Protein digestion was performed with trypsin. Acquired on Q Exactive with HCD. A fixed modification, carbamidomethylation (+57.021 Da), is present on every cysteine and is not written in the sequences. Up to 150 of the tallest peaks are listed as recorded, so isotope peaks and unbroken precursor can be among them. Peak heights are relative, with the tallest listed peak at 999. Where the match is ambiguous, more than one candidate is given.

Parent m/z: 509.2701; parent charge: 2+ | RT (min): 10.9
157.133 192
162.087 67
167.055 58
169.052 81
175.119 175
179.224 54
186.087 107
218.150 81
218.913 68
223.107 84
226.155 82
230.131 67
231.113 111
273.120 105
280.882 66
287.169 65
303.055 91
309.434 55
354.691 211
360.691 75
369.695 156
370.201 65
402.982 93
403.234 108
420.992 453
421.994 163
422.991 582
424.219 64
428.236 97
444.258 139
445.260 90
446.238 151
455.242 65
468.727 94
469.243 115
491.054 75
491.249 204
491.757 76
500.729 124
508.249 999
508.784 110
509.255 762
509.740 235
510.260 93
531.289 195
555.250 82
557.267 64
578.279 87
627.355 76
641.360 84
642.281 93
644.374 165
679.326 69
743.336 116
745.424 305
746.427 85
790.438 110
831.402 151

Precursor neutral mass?
Multiplying (m/z − 1.00728) by 2 gives a neutral mass of 1016.526 Da.

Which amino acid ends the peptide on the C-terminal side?
Lysine, symbol K.

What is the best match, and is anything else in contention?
{"SGQTLQNAAK": "almost certain, 99%"}

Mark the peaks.
745.42 = y7 | 531.29 = y5 | 644.37 = y6 | 469.24 = b5-H2O | 403.23 = y4 | 273.12 = b3 | 428.24 = y8-H2O++ | 746.43 = y7 iso1 | 218.15 = y2

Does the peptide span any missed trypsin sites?
None present.

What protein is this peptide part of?
Flotillin-like (LOC104228112, A0A1U7WFS0, Nicotiana sylvestris), residues 195 to 204; number of other genes with the same peptide: 1.

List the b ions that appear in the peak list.
b3.